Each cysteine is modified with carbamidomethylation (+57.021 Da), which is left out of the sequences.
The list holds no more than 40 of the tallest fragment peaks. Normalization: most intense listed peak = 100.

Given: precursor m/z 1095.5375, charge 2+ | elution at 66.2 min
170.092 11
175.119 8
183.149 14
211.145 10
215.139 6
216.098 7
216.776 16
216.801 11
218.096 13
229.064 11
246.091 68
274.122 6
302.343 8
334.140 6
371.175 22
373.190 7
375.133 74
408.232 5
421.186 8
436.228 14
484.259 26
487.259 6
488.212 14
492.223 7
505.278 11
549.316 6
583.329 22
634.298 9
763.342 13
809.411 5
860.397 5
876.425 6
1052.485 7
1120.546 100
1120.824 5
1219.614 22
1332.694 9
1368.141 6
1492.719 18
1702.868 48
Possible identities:
* NMELPICLVPFIEAAACNK (99%)
Modifications: only the fixed ones
Error: -3.6 ppm
Backbone bonds with an ion: 12 of 18
Identified fragments:
- 1120.546: y10
- 375.133: b3
- 246.091: b2
- 1702.868: y15
- 484.259: internal-LPIC
- 583.329: internal-PICLV
- 371.175: internal-PIC
- 1219.614: y11
- 1492.719: y13
- 183.149: internal-LP-CO
- 488.212: b4
- 218.096: a2
- 763.342: y7
- 229.064: b2-NH3
- 211.145: internal-LP
- 1332.694: y12
- 634.298: y6
- 421.186: y3
- 373.190: internal-CLV
- 492.223: y4
- 876.425: y8
- 274.122: internal-IC

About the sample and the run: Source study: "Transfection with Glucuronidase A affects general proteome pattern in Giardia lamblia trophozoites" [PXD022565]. The sample derives from Giardia duodenalis assemblage B. Sample conditions: strain: WBC6; material: trophozoites; genotype: wild type (untransfected); medium: modified TYI-S-33. The digest was prepared with trypsin. Setup: Q Exactive HF, HCD.